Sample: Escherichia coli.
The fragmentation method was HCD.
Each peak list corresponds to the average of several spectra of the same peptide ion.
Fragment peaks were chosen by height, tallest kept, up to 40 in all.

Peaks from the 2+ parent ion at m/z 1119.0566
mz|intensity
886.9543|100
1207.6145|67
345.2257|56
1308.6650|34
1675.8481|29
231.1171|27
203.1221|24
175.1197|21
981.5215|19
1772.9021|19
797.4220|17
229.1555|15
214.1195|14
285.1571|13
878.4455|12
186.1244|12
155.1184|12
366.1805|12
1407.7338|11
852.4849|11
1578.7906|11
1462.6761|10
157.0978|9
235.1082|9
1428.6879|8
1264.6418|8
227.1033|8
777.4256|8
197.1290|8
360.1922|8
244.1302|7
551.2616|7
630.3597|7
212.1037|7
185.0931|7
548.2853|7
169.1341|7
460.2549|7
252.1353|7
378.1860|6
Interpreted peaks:
157.10 → internal SP-CO
175.12 → y(1)
185.09 → internal SP
186.12 → internal NV-CO
203.12 → a(2)
214.12 → internal NV
227.10 → internal PE
231.12 → b(2)
235.11 → internal FS
252.14 → internal PPG
345.23 → y(3)
366.18 → internal PPGN
378.19 → b(3)
460.25 → y(4)
630.36 → y(6)
777.43 → y(7)
878.45 → y(17)-NH3²⁺
886.95 → y(17)²⁺
981.52 → y(9)
1207.61 → y(11)
1308.67 → y(12)
1407.73 → y(13)
1578.79 → y(15)
1675.85 → y(16)
1772.90 → y(17)
Interpretation: VMFSPPGNVTPEGFFGIDGLR
Est. probability: 0.99
Next best: none close
PTMs: none
Chemical formula: C103H153N25O29S
Theoretical neutral mass: 2236.0987 Da
Intensity explained: 79%
From protein: Transcriptional repressor PifC (pifC, P10030)
Location: 304-324
Protein's organism: Escherichia coli